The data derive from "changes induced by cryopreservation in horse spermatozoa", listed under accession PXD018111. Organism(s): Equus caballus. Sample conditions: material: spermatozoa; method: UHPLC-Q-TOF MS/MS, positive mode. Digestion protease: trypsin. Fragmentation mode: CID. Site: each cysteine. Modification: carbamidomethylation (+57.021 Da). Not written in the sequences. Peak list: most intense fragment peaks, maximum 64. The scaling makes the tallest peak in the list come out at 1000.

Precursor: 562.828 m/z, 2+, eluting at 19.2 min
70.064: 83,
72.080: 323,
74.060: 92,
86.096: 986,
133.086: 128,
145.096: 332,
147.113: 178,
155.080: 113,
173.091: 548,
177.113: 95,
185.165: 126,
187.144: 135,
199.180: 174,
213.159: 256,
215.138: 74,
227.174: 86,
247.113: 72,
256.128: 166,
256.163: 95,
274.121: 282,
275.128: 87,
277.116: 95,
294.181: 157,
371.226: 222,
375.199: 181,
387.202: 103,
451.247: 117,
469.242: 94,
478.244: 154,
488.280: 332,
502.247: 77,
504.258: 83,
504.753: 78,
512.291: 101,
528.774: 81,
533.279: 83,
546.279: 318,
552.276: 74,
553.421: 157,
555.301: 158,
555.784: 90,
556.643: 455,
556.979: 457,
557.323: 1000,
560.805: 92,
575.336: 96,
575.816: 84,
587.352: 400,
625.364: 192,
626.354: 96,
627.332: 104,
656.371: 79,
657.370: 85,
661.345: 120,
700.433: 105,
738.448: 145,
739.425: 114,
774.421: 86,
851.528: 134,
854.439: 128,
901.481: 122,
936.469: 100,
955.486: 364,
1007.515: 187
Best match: ICILGPPAVGK (probable)
Chemical formula: C51H89N13O13S; Matched intensity: 20%; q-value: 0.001; From protein: Adenylate kinase 7 (AK7, A0A5F5PQX6); Protein positions: 368-378; Neutral mass: 1123.641 Da; Stretches of unproven order: I1-C2, G5-G10
Peak labels: y1 = 147.113, y7 = 625.364, y8 = 738.448, y9 = 851.528, b2 = 274.121, b3 = 387.202, immonium P = 70.064, immonium V = 72.080, immonium L/I = 86.096